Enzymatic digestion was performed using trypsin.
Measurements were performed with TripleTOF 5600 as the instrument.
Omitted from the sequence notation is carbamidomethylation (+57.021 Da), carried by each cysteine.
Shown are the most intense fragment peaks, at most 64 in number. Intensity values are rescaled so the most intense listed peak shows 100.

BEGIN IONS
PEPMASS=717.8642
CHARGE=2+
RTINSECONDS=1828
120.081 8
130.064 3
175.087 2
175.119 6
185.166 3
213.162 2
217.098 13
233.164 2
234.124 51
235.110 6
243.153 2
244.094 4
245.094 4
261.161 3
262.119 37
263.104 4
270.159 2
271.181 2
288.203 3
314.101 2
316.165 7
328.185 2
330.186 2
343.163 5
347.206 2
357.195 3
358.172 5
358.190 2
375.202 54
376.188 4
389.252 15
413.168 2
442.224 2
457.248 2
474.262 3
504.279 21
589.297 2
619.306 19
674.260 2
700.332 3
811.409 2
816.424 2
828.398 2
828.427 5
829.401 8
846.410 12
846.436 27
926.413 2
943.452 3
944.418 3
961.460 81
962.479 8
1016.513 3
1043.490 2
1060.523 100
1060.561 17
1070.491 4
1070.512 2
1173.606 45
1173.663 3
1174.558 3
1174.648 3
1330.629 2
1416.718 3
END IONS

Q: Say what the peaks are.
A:
120.081 imm. F
175.119 y1+
185.166 internal-IV-CO
213.162 internal-IV
233.164 internal-FI-CO
234.124 a2+
244.094 internal-DQ
245.094 b2-NH3+
261.161 internal-FI
262.119 b2+
271.181 y2-NH3+
288.203 y2+
328.185 internal-IVD
343.163 internal-VDQ
347.206 a3+
357.195 b3-H2O+
358.172 b3-NH3+
375.202 b3+
389.252 y3+
457.248 b4-NH3+
504.279 y4+
589.297 b5+
619.306 y5+
700.332 b6-NH3+
816.424 b7+
828.427 y7-H2O+
829.401 y7-NH3+
846.436 y7+
943.452 y8-H2O+
961.460 y8+
1043.490 y9-NH3+
1060.523 y9+
1173.606 y10+

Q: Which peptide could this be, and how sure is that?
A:
1. NFIVDQVDDTLR - 99%